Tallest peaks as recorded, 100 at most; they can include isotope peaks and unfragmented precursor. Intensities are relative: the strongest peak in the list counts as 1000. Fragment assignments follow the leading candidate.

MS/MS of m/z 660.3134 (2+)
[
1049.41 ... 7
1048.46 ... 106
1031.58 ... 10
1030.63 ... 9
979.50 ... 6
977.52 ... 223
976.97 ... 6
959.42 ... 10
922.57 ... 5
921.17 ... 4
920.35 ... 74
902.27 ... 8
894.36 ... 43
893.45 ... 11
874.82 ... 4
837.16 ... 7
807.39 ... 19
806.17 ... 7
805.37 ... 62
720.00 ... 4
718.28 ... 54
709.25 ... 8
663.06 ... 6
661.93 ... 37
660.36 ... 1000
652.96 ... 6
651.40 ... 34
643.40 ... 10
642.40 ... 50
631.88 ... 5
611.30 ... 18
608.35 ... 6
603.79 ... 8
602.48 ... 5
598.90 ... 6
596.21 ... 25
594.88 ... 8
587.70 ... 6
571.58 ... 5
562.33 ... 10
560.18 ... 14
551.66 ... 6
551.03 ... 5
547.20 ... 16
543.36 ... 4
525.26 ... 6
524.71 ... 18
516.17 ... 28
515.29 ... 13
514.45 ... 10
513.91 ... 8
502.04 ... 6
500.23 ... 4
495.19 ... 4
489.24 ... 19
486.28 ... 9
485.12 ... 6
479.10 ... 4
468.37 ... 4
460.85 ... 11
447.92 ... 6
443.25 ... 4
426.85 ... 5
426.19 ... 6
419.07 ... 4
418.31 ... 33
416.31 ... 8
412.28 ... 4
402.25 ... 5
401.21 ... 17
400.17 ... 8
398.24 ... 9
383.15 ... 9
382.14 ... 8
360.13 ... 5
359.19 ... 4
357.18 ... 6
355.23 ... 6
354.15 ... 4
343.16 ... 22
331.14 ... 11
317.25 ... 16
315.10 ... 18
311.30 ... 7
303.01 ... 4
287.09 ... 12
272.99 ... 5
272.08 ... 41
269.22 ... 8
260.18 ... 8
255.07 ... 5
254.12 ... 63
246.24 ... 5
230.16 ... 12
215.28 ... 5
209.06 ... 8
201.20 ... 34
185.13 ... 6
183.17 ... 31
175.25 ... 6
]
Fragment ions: 175.25 [y1]; 183.17 [b2-H2O]; 201.20 [b2]; 254.12 [b3-H2O]; 272.08 [b3]; 315.10 [a4]; 331.14 [y3]; 343.16 [b4]; 382.14 [b5-H2O]; 401.21 [y4-NH3]; 402.25 [y4-NH3 M+1]; 418.31 [y4]; 489.24 [y10++]; 515.29 [b6]; 547.20 [y5]; 642.40 [b8-NH3]; 643.40 [b8-NH3 M+1]; 651.40 [precursor-H2O++]; 718.28 [y7]; 805.37 [y8]; 806.17 [y8 M+1]; 920.35 [y9]; 921.17 [y9 M+1]; 959.42 [y10-H2O]; 977.52 [y10]; 1048.46 [y11]; 1049.41 [y11 M+1]
First choice: ISAAGN[Deamidated]SGNESGVR (near certain, 99%)
Modified residues: deamidation on N6 | Calculated monoisotopic mass: 1318.6113 Da | Precursor mass error: +0.7 ppm | Backbone bonds with an ion: 10 of 13 | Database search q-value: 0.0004 | Source protein: Interferon-induced helicase C domain-containing protein 1 (Ifih1, Q8R5F7) | Residues: 152-165 | Taxon: Mus musculus | Measured neutral mass: 1318.612 Da | Order not fixed by the main ion series: I1-S2, G8-N9, G12-V13

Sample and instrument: Sample origin: Mus musculus. Recorded for this sample: material: oncogene-expressing (E1A, HRas G12V) mouse embryonic fibroblasts; genotype: control shRNA (Renilla); medium: DMEM with 10% FBS. Digestion of the proteins employed trypsin. Acquisition: HCD on Orbitrap Eclipse. Fragment m/z values are accurate only to about 0.5.